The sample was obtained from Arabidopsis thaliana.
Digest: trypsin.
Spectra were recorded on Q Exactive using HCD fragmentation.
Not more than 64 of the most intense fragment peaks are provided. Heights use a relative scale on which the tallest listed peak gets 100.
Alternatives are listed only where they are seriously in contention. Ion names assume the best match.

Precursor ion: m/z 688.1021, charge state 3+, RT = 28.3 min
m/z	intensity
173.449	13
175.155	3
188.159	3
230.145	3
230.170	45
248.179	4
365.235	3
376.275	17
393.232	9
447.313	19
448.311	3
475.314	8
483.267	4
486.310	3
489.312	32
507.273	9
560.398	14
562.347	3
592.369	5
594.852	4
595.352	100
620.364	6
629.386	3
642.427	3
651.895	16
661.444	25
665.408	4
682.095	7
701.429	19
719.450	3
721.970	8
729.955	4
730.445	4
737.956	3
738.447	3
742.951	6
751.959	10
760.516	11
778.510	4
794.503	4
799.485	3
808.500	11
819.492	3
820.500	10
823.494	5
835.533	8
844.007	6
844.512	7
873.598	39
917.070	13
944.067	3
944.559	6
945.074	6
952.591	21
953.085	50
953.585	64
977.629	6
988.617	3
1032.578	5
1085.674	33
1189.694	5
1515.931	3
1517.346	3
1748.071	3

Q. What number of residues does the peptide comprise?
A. Its length is 12 residues.

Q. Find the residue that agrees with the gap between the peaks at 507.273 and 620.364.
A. Here the gap is 113.091, a match for leucine or isoleucine (L/I) with its residue mass of 113.084.

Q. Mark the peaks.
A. y1 (376.275), y2 (447.313), y3 (560.398), y4 (661.444), y5 (760.516), y6 (873.598), y7 (988.617), y8 (1085.674), y9++ (721.970), y10++ (778.510), y11++ (835.533), b1 (393.232), b2 (507.273), b3 (620.364), b4 (977.629), b4++ (489.312), b6 (1189.694), b6++ (595.352), b7++ (651.895), b8++ (701.429), b9++ (751.959), b10++ (808.500), b11++ (844.007), b9-H2O++ (742.951), b10-H2O++ (799.485), a1 (365.235), a3 (592.369), parent-H2O+++ (682.095), tag ion (230.170), b11++ isotope (844.512)

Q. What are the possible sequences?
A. (tmt)-YNIK(tmt)PDLVTLAK(tmt)
Probability correct: 99%

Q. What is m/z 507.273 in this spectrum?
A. The signal at m/z 507.273 corresponds to b2, namely the first 2 residues (YN), charge 1+.

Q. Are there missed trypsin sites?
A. No site was missed.

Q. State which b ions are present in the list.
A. b1, b2, b3, b4, b6, b7, b8, b9, b10 and b11.